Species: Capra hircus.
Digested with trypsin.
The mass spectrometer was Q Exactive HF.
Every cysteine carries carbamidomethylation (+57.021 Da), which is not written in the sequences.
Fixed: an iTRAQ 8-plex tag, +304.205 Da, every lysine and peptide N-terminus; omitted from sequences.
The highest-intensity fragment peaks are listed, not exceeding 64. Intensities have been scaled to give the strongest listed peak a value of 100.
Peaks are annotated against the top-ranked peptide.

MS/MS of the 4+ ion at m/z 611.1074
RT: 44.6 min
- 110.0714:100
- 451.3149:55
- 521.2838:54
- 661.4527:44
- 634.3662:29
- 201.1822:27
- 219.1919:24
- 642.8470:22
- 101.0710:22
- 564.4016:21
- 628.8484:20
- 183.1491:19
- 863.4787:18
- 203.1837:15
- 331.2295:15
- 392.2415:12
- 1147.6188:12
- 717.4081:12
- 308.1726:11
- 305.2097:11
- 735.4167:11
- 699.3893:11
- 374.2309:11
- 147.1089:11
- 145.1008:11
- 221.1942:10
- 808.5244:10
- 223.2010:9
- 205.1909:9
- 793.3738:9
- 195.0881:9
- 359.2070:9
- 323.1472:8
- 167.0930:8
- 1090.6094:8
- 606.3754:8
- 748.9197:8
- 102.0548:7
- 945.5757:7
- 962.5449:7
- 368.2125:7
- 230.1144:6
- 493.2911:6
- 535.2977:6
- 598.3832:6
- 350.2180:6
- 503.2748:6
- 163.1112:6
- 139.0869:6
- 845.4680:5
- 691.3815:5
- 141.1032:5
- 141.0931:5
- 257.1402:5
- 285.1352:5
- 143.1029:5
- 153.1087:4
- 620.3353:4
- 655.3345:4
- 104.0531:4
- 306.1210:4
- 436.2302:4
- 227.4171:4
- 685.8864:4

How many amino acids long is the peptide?
16 residues in total.

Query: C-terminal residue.
K, that is, lysine.

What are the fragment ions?
451.3149 -> y1; 564.4016 -> y2; 661.4527 -> y3; 331.2295 -> y3(2+); 808.5244 -> y4; 945.5757 -> y5; 392.2415 -> b1; 521.2838 -> b2; 634.3662 -> b3; 735.4167 -> b4; 863.4787 -> b5; 962.5449 -> b6; 1090.6094 -> b7; 1147.6188 -> b8; 642.8470 -> b9(2+); 699.3893 -> b10(2+); 748.9197 -> b11(2+); 503.2748 -> b2-H2O; 717.4081 -> b4-H2O; 845.4680 -> b5-H2O; 493.2911 -> a2; 606.3754 -> a3; 167.0930 -> int GH-CO; 195.0881 -> int GH; 230.1144 -> int TQ; 257.1402 -> int HF-CO; 285.1352 -> int HF; 308.1726 -> int GHL; 323.1472 -> int QGH; 350.2180 -> int HLV; 436.2302 -> int QGHL; 101.0710 -> imm(Q); 102.0548 -> imm(E); 110.0714 -> imm(H); 305.2097 -> tag ion

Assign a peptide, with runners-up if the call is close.
SELTQVQGHLVHFPLK
Match probability: 99%
Could also be: none found

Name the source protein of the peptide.
Phospholipase (PLD2, A0A452FI82), residues 894 to 909.

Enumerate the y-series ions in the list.
y1, y2, y3, y4 and y5.